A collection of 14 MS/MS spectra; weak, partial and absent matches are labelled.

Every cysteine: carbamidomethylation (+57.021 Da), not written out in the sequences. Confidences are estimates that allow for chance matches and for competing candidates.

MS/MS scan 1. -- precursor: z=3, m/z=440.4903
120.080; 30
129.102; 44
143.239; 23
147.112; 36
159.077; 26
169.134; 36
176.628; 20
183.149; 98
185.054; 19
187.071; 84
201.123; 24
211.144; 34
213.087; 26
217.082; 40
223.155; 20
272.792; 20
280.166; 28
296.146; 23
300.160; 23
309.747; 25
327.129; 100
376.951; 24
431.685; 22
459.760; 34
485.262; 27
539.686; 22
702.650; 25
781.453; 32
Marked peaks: none
First choice: no peptide assigned

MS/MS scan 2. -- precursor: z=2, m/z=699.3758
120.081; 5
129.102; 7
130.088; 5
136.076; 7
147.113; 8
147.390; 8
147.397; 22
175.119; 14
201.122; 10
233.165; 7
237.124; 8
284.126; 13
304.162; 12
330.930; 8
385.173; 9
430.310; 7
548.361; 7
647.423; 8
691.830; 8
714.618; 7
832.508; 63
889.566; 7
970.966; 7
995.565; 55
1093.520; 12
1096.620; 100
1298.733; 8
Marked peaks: {"175.119": "y1", "548.361": "y4", "647.423": "y5", "832.508": "y7", "995.565": "y8", "1096.620": "y9", "284.126": "b3-18", "385.173": "b4-18", "201.122": "internal VT", "120.081": "F immonium", "136.076": "Y immonium"}
First choice: DSVTYGQVILFR
Confidence in the match: 99%
Alternatives: none
Modifications: none
Formula: C64H100N16O19
Cleavages seen: 6 of 11
Organism: Trichoplusia ni

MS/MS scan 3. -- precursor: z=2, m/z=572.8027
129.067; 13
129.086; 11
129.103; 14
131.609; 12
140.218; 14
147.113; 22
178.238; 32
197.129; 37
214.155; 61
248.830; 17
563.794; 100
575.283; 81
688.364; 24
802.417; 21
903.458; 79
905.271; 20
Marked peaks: {"147.113": "y1", "575.283": "y5", "688.364": "y6", "802.417": "y7", "903.458": "y8", "129.103": "y1-18", "214.155": "a2", "563.794": "precursor-18^2+"}
First choice: QLTNINDAQK
Confidence in the match: 95%
Alternatives: none
Modifications: none
Formula: C47H81N15O18
Cleavages seen: 5 of 9
Organism: Trichoplusia ni

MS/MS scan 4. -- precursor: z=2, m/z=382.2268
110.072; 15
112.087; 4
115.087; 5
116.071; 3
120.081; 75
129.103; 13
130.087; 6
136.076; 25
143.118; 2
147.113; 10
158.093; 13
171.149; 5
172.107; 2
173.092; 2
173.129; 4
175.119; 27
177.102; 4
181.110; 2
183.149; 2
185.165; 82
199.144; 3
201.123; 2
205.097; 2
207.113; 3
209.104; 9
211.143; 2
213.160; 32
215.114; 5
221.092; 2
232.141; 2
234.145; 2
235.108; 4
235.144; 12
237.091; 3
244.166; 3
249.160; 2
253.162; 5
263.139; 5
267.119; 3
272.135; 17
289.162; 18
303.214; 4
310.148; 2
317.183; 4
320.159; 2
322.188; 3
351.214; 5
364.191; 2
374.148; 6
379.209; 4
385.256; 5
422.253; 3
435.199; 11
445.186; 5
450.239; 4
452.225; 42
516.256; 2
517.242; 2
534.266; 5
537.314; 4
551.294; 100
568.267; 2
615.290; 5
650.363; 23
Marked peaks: {"175.119": "y1", "232.141": "y2", "289.162": "y3", "452.225": "y4", "551.294": "y5", "650.363": "y6", "213.160": "b2", "158.093": "y1-17", "215.114": "y2-17", "272.135": "y3-17", "435.199": "y4-17", "534.266": "y5-17", "185.165": "a2", "171.149": "internal VV-28", "199.144": "internal VV", "221.092": "internal YG", "235.144": "internal VY-28", "263.139": "internal VY", "320.159": "internal VYG", "112.087": "R-17 immonium", "136.076": "Y immonium"}
First choice: IVVYGGR
Confidence in the match: 95%
Alternatives: none
Modifications: none
Formula: C35H58N10O9
Cleavages seen: 6 of 6

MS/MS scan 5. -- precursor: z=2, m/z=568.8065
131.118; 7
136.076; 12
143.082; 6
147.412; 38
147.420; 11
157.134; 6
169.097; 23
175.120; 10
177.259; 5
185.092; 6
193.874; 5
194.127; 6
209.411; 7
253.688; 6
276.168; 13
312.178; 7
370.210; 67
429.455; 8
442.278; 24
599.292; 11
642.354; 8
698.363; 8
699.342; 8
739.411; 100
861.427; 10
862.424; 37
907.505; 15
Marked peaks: {"175.120": "y1", "442.278": "y4", "642.354": "y6", "739.411": "y7", "370.210": "y7^2+", "907.505": "y9", "143.082": "b2", "169.097": "internal PA", "185.092": "internal SP"}
First choice: AASPAPAEPVAR
Confidence in the match: 95%
Alternatives: none
Modifications: none
Formula: C49H81N15O16
Cleavages seen: 6 of 11
Organism: Trichoplusia ni

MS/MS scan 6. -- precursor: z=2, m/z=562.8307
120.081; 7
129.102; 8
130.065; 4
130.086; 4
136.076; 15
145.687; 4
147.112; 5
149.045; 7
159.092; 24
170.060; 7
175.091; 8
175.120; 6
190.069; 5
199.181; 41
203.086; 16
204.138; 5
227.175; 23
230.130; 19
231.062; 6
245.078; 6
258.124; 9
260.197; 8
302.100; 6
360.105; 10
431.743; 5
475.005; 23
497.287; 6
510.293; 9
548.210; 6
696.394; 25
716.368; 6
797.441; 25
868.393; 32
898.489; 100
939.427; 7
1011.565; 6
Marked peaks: {"147.112": "y1", "260.197": "y2", "510.293": "y4", "696.394": "y6", "797.441": "y7", "898.489": "y8", "1011.565": "y9", "227.175": "b2", "129.102": "y1-18", "130.086": "y1-17", "497.287": "y9-18^2+", "199.181": "a2", "136.076": "Y immonium"}
First choice: LLTTSVSYLK
Confidence in the match: 98%
Alternatives: none
Modifications: none
Formula: C52H89N11O16
Cleavages seen: 7 of 9

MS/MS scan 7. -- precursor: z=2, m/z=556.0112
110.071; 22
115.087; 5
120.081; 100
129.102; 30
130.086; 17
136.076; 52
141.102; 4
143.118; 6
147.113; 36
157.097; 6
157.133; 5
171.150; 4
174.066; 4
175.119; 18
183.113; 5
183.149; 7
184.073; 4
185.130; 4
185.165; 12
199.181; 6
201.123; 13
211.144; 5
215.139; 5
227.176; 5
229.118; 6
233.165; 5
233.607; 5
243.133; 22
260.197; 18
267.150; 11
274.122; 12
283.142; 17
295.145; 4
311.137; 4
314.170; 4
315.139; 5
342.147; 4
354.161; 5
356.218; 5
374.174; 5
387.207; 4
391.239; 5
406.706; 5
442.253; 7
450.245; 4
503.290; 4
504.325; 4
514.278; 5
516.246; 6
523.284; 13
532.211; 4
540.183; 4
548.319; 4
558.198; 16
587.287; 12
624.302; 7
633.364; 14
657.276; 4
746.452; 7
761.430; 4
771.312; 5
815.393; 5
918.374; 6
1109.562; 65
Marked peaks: none
First choice: unidentified

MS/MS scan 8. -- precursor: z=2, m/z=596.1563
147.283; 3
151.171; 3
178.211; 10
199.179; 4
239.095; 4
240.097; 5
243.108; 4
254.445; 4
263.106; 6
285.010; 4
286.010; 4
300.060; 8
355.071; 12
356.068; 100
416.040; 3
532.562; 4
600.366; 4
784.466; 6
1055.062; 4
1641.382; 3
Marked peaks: none
First choice: none found

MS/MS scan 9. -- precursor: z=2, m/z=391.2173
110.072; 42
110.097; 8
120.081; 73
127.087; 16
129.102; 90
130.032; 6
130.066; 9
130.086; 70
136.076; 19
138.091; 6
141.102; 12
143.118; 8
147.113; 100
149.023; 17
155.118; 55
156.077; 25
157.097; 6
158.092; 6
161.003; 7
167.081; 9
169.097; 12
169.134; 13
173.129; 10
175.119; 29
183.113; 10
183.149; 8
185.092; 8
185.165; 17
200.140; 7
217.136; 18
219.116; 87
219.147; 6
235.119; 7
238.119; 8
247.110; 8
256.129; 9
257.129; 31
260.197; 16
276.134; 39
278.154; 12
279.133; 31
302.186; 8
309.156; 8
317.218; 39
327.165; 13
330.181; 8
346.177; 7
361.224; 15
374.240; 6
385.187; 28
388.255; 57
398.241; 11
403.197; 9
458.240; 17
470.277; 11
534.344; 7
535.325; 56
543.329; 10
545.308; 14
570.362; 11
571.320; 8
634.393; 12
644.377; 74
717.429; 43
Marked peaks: {"147.113": "y1", "260.197": "y2", "317.218": "y3", "388.255": "y4", "535.325": "y5", "634.393": "y6", "247.110": "b2", "129.102": "y1-18", "130.086": "y1-17", "183.113": "b2-64", "330.181": "b3-64", "458.240": "b5-64", "571.320": "b6-64", "219.116": "a2", "276.134": "internal FAG", "120.081": "F immonium"}
First choice: M(+15.99)VFAGLK
Confidence in the match: 95%
Alternatives: none
Modifications: oxidation on M1
Formula: C36H60N8O9S
Cleavages seen: 6 of 6

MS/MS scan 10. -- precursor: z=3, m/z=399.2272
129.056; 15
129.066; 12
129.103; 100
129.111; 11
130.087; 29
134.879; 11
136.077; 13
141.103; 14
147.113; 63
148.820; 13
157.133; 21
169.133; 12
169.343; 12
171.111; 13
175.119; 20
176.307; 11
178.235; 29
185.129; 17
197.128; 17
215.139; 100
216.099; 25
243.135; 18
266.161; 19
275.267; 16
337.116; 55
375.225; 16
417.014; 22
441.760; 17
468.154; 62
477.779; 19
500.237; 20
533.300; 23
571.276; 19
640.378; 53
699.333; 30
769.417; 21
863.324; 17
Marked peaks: {"147.113": "y1", "375.225": "y3", "640.378": "y5", "769.417": "y6", "441.760": "y7^2+", "243.135": "b2", "129.103": "y1-18", "130.087": "y1-17", "215.139": "a2"}
First choice: LEALEHKLDK
Confidence in the match: 95%
Alternatives: none
Modifications: none
Formula: C53H90N14O17
Cleavages seen: 6 of 9

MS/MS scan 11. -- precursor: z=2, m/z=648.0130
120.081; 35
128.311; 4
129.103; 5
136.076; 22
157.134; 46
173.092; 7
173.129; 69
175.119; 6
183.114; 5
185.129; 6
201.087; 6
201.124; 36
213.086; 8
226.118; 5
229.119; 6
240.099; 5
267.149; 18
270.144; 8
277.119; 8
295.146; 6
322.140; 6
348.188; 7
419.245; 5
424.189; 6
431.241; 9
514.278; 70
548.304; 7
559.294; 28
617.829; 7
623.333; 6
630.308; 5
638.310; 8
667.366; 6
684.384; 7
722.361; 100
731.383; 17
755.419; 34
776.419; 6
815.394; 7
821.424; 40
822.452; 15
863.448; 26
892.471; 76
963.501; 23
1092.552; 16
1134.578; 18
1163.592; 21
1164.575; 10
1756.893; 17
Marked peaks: none
First choice: unassigned

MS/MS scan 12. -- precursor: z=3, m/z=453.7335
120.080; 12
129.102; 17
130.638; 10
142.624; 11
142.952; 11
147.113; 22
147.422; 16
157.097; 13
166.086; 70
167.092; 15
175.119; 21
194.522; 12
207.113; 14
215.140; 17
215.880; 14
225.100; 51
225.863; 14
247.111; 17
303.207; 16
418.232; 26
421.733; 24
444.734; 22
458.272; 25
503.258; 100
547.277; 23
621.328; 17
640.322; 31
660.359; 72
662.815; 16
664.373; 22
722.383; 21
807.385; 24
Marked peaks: none
First choice: no peptide assigned

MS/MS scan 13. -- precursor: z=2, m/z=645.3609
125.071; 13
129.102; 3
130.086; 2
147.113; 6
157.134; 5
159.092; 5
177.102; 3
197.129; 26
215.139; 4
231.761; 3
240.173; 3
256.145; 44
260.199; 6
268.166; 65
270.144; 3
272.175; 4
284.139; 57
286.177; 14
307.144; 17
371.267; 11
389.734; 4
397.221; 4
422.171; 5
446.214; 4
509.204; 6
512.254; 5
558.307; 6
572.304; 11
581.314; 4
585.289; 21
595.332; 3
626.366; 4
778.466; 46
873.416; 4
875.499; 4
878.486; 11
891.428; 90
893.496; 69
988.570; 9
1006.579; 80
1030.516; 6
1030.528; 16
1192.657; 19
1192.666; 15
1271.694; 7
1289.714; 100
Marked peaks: none
First choice: none found

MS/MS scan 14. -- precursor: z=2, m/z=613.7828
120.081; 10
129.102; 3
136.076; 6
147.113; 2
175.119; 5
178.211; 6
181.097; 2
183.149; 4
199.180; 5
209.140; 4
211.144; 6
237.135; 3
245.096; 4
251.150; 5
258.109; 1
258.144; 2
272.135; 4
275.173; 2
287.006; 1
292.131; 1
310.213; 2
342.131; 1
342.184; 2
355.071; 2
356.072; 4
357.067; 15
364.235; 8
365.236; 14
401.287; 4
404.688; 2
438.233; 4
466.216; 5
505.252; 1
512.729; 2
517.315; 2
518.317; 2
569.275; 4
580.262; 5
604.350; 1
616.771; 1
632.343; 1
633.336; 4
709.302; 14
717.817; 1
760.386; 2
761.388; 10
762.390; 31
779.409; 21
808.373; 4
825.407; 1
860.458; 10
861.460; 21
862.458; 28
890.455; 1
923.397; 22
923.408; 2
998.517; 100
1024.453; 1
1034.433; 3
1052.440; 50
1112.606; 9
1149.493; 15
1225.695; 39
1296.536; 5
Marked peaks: none
First choice: unidentified

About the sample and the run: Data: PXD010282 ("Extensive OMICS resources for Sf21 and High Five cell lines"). The study's record names Spodoptera frugiperda and Trichoplusia ni. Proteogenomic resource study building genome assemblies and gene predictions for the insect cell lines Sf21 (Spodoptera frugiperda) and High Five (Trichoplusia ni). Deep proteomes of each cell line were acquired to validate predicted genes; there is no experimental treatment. Digestion: trypsin. The software merged each recognised isotope cluster into one peak at charge 1.